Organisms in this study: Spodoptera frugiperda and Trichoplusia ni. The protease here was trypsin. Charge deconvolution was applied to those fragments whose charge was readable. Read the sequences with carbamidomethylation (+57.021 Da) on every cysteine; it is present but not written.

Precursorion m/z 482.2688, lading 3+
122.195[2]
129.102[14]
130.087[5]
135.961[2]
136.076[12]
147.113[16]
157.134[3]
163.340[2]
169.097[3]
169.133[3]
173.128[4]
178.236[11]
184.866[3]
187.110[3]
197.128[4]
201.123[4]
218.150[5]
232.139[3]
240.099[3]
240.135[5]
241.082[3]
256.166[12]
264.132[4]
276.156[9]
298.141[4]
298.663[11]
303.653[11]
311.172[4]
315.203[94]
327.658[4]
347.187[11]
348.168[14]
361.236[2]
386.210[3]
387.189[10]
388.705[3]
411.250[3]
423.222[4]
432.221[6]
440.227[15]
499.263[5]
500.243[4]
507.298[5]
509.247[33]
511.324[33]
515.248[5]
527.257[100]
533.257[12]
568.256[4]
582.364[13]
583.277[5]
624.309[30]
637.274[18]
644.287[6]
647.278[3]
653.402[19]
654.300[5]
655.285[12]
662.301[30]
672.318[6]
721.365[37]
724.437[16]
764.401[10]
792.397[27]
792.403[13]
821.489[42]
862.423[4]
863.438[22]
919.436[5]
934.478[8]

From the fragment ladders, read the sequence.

Taking the precursor at m/z 482.2688 with its charge of 3+, we get a neutral mass of 1443.785 Da.

y ladder (C-terminus first), start = water + proton (19.018):
y1 147.113: +128.095 = K
y2 218.150: +71.037 = A
y3 315.203: +97.053 = P
y5 511.324: +196.121 = a gap that could be P + V
y6 582.364: +71.040 = A
y7 653.402: +71.038 = A
y8 724.437: +71.035 = A
y9 821.489: +97.052 = P
From the last y ion up to MH+: 623.30 = an unresolved gap

Starting from a proton (1.007), the b series reads from the N-terminus:
b? 440.227: +439.220 = an unresolved gap
b? 527.257: +87.030 = S
b? 624.309: +97.052 = P
b? 721.365: +97.056 = P
b? 792.397: +71.032 = A
b? 863.438: +71.041 = A
b? 934.478: +71.040 = A

These singly charged ions give only part of the sequence: <439.220>SPPAAA<196.121>PAK.

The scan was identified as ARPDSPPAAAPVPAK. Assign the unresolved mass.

- ARPD: calculated 439.218, observed 439.220
- PV: calculated 196.121, observed 196.121
The peptide's calculated mass is 1443.783 Da.

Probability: 0.99
Identified fragments:
y1: 147.11
y2: 218.15
y3: 315.20
y5: 511.32
y5^2: 256.17
y6: 582.36
y7: 653.40
y8: 724.44
y9: 821.49
y9^2: 411.25
b4: 440.23
b5: 527.26
b5^2: 264.13
b6: 624.31
b7: 721.37
b8: 792.40
b9: 863.44
b9^2: 432.22
b10: 934.48
y1-H2O: 129.10
y1-NH3: 130.09
y2-NH3: 201.12
b5-H2O: 509.25
b6-H2O^2: 303.65
b9-H2O^2: 423.22
a5: 499.26
a8: 764.40
internal-PA: 169.10
internal-PV-CO: 169.13
internal-PV: 197.13
internal-PAA: 240.14
internal-PAAA: 311.17